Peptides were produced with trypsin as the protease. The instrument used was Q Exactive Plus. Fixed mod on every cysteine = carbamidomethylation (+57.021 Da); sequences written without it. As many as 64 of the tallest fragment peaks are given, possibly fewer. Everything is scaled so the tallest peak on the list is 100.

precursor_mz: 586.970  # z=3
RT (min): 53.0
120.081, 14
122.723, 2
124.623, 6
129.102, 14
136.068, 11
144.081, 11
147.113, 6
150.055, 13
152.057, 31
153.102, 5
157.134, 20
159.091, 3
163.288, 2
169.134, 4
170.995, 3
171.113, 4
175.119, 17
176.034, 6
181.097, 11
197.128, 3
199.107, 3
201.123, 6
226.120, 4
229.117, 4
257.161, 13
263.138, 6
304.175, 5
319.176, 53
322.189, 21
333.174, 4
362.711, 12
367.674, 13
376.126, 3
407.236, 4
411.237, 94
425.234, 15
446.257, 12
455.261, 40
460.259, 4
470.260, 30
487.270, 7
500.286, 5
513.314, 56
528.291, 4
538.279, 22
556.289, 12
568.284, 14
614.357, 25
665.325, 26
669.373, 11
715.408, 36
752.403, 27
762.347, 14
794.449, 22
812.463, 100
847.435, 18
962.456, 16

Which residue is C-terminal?
Arginine [R].

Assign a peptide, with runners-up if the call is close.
{"ALHSFIT[Phospho]PPTTPQLR": "very high"}

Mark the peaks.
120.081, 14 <Imm-F>
122.723, 2 <?>
124.623, 6 <?>
129.102, 14 <?>
136.068, 11 <?>
144.081, 11 <?>
147.113, 6 <?>
150.055, 13 <?>
152.057, 31 <?>
153.102, 5 <?>
157.134, 20 <a2>
159.091, 3 <?>
163.288, 2 <?>
169.134, 4 <?>
170.995, 3 <?>
171.113, 4 <int PT-CO>
175.119, 17 <y1>
176.034, 6 <?>
181.097, 11 <int PT-H2O>
197.128, 3 <?>
199.107, 3 <int PT>
201.123, 6 <?>
226.120, 4 <int PQ>
229.117, 4 <?>
257.161, 13 <y4(2+)>
263.138, 6 <?>
304.175, 5 <b3-H2O>
319.176, 53 <?>
322.189, 21 <b3>
333.174, 4 <?>
362.711, 12 <?>
367.674, 13 <?>
376.126, 3 <int T[Phospho]PP>
407.236, 4 <?>
411.237, 94 <?>
425.234, 15 <b8-H3PO4(2+)>
446.257, 12 <y8-H2O(2+)>
455.261, 40 <y8(2+)>
460.259, 4 <?>
470.260, 30 <?>
487.270, 7 <?>
500.286, 5 <?>
513.314, 56 <y4>
528.291, 4 <a5>
538.279, 22 <b5-H2O>
556.289, 12 <b5>
568.284, 14 <?>
614.357, 25 <y5>
665.325, 26 <?>
669.373, 11 <b6>
715.408, 36 <y6>
752.403, 27 <b7-H3PO4>
762.347, 14 <?>
794.449, 22 <y7-H2O>
812.463, 100 <y7>
847.435, 18 <?>
962.456, 16 <?>